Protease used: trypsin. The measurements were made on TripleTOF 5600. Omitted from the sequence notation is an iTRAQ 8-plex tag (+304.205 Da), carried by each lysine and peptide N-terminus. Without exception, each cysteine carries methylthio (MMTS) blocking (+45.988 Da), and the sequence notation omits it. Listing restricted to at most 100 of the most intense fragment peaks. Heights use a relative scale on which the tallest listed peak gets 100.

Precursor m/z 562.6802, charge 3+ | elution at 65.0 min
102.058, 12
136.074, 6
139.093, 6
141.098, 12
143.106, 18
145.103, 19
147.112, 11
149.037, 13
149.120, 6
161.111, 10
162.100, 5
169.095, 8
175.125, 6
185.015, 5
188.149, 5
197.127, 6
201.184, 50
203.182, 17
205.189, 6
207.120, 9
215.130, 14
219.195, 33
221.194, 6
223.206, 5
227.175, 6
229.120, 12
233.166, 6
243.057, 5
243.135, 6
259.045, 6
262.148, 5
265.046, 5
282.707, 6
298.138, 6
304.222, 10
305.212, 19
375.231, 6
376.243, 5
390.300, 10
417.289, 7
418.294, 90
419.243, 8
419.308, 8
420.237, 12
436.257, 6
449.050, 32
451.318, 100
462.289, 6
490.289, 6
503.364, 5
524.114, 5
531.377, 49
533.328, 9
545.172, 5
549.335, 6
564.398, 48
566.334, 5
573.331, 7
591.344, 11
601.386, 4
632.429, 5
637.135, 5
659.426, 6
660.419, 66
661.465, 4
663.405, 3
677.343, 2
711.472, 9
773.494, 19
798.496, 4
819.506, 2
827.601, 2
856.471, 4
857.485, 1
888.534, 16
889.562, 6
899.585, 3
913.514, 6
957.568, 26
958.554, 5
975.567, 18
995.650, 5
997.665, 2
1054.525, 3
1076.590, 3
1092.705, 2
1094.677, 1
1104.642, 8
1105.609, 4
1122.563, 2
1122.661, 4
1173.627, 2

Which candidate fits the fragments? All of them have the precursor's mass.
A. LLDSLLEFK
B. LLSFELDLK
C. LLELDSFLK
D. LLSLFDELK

Best fit: C
Matching b and y ions: 3 for A, 5 for B, 12 for C and 5 for D.

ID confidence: 99%
Peaks accounted for: 282.707 -> y2++, 305.212 -> tag ion, 390.300 -> a1+, 418.294 -> b1+, 451.318 -> y1+, 531.377 -> b2+, 564.398 -> y2+, 632.429 -> a3+, 660.419 -> b3+, 711.472 -> y3+, 773.494 -> b4+, 798.496 -> y4+, 888.534 -> b5+, 913.514 -> y5+, 957.568 -> b6-H2O+, 975.567 -> b6+, 1104.642 -> b7-H2O+